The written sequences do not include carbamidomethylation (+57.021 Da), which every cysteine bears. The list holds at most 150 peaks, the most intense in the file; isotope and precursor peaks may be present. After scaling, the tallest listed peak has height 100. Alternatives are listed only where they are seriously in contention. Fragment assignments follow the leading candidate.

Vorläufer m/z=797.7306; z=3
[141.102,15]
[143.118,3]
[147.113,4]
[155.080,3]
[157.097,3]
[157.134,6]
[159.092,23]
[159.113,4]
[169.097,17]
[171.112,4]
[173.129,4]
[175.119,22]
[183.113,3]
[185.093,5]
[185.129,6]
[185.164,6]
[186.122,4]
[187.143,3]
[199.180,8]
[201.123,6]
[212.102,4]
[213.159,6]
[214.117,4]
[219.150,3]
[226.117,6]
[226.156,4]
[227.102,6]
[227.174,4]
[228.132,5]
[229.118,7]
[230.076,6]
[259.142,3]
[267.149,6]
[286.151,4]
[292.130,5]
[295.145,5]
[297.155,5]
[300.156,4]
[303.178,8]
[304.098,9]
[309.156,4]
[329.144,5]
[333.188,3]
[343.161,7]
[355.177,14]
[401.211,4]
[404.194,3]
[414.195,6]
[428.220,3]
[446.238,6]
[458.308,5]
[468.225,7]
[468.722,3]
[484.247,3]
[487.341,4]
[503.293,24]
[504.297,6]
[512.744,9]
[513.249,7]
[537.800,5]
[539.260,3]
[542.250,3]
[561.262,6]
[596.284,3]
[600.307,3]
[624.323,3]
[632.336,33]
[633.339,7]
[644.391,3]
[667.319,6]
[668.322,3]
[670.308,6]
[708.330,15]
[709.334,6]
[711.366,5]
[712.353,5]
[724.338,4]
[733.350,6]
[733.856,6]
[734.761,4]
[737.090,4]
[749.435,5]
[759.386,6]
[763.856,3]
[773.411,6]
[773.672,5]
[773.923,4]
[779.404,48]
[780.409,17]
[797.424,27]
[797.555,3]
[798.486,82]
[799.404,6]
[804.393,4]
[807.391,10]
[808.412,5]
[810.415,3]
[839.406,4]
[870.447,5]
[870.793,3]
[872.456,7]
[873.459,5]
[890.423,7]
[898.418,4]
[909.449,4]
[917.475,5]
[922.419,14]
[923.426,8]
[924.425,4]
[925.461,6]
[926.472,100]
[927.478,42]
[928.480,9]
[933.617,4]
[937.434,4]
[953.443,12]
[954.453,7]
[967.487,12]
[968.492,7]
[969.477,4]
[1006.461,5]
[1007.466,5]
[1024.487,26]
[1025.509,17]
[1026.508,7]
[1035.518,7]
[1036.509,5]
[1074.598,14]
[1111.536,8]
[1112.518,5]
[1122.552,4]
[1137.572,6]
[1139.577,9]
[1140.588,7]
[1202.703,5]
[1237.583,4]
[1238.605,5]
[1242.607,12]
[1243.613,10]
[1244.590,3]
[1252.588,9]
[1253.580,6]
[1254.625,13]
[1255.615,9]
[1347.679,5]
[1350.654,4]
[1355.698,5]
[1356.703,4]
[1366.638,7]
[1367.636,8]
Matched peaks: 175.119 is y1, 303.178 is y2, 503.293 is y4, 632.336 is y5, 779.404 is y6, 926.472 is y7, 1139.577 is y9, 169.097 is b2, 355.177 is b3, 539.260 is b5, 596.284 is b6, 667.319 is b7, 724.338 is b8, 953.443 is b10, 1024.487 is b11, 1137.572 is b12, 1252.588 is b13, 1366.638 is b14, 286.151 is y2-NH3, 909.449 is y7-NH3, 1122.552 is y9-NH3, 1237.583 is y10-NH3, 1350.654 is y11-NH3, 141.102 is a2, 157.097 is int. PS-CO, 157.134 is int. AL-CO, 173.129 is int. SL-CO, 183.113 is int. SL-H2O, 185.093 is int. PS, 185.129 is int. AL, 186.122 is int. NV-CO, 201.123 is int. SL, 214.117 is int. NV, 229.118 is int. LD, 230.076 is int. DN, 267.149 is int. FF-CO, 295.145 is int. FF, 300.156 is int. ALD, 329.144 is int. DNV, 343.161 is int. LDN, 414.195 is int. ALDN, 468.225 is int. PWPS, 159.092 is imm W, 504.297 is y4 iso1, 633.339 is y5 iso1, 668.322 is b7 iso1, 780.409 is y6 iso1, 927.478 is y7 iso1, 928.480 is y7 iso2, 954.453 is b10 iso1, 1140.588 is y9 iso1, 1367.636 is b14 iso1
Possible peptides:
* APWPSGAGTQALDNVFFESLQR: 99%
Formula: C108H159N29O33; Precursor mass error: +1.9 ppm; Intensity explained: 48%; Measured neutral mass: 2390.170 Da; Residues the ladder does not order: A1-P2, P4-S5, T9-Q10, S19-L20
Probably co-isolated: KLAPPLVTLLSGEPEVQYVALR (3+, m/z 798.47): 458.308 is y4, 749.435 is y6, 933.617 is b9, 1074.598 is y9

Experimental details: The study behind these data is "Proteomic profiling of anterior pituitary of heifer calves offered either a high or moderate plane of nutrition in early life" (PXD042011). In terms of species, the sample is from Bos taurus. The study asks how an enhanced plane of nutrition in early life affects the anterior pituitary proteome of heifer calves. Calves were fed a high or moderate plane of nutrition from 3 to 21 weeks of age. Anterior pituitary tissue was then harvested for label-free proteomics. Sample conditions: material: anterior pituitary; time: 21 weeks of age. Protease for the digest: trypsin. Note that the data were acquired on Q Exactive HF with HCD fragmentation.